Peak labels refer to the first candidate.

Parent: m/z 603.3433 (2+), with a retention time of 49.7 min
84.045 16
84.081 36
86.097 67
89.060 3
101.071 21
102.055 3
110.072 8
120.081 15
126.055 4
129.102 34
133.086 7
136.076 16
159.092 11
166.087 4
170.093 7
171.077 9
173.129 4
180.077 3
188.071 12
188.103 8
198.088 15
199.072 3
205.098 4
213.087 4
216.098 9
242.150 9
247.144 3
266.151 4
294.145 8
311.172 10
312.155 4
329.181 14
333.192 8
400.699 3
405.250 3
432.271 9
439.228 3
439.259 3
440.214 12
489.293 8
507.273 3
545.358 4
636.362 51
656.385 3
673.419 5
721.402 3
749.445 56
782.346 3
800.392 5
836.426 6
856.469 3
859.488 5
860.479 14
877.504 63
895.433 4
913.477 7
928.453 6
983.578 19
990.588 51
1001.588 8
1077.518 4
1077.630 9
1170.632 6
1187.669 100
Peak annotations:
205.098: y_1
333.192: y_2
489.293: y_3
636.362: y_4
749.445: y_5
877.504: y_6
439.259: y_6++
990.588: y_7
1077.630: y_8
216.098: b_2
329.181: b_3
1001.588: b_8
860.479: y_6-NH3
198.088: b_2-H2O
199.072: b_2-NH3
311.172: b_3-H2O
312.155: b_3-NH3
439.228: b_4-H2O
440.214: b_4-NH3
856.469: b_7-NH3
983.578: b_8-H2O
101.071: a_1
188.103: a_2
242.150: int LQ
432.271: int FRK
545.358: int IFRK
84.045: Imm-Q-NH3
84.081: Imm-K-NH3
86.097: Imm-L/I
120.081: Imm-F
159.092: Imm-W
Peptide call: QSLQIFRKW
Chance of being right: 99%
Modifications: none
Explained intensity: 65%
Source protein: Integrator complex subunit 11 (INTS11, Q5TA45)
Protein positions: 332-340
Taxon: Homo sapiens
Neutral mass: 1204.672 Da

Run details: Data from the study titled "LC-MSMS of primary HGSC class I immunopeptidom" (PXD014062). This one is from Homo sapiens. Tumor homogenized in CHAPS lysis buffer; MHC class I peptides immunoprecipitated with W6/32 antibody beads, dried; nano-LC C18 56-min gradient on Q Exactive HF, data-dependent top-20 MS/MS. Sample details: material: ovarian tumor tissue; clinical group: high-grade serous ovarian carcinoma; extract: MHC class I immunoprecipitated peptides (W6/32). No protease digestion was performed before the peptides were measured. Instrument | Q Exactive HF.